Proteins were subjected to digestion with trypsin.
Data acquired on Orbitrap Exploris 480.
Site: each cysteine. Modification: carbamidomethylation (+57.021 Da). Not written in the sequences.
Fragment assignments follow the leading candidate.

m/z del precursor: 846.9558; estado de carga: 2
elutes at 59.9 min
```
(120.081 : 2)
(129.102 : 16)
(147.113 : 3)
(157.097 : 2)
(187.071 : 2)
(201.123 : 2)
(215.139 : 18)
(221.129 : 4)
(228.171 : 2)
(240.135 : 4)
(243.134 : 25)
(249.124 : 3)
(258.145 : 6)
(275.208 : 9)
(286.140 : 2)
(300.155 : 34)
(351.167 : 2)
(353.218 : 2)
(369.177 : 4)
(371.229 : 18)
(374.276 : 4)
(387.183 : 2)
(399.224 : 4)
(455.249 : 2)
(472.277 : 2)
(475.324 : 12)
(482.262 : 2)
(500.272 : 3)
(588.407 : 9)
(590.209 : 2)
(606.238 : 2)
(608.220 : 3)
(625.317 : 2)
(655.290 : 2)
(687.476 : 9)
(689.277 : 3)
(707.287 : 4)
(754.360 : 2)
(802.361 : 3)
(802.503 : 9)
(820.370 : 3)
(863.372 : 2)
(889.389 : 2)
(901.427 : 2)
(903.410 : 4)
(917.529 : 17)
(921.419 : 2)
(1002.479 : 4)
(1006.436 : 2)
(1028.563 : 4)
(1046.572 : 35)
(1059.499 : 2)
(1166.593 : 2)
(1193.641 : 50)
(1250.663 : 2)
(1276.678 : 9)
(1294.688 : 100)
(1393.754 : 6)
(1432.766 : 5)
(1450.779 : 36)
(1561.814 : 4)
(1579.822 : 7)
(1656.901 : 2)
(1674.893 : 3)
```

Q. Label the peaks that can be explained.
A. {"y1 +K": 147.113, "y2 +K": 275.208, "y3 +V": 374.276, "y4 +T": 475.324, "y5 +L": 588.407, "y6 +V": 687.476, "y7 +D": 802.503, "y8 +D": 917.529, "y9 +E": 1046.572, "y10 +F": 1193.641, "y11 +T": 1294.688, "y12 +V": 1393.754, "y13 +G": 1450.779, "y14 +E": 1579.822, "b2 +LE": 243.134, "b3 +G": 300.155, "b4 +V": 399.224, "b5 +T": 500.272, "b9": 1006.436, "y1-H2O": 129.102, "y9-H2O": 1028.563, "y11-H2O": 1276.678, "y13-H2O": 1432.766, "y14-H2O": 1561.814, "b5-H2O": 482.262, "a2": 215.139, "a4": 371.229, "a5": 472.277, "int. GV": 157.097, "int. EG": 187.071, "int. VT": 201.123, "int. TF-CO": 221.129, "int. VK": 228.171, "int. GVT-H2O": 240.135, "int. TF": 249.124, "int. GVT": 258.145, "int. EGV": 286.140, "F immonium": 120.081}

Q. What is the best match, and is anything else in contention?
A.
1. LEGVTFEDDVLTVKK, probability 0.99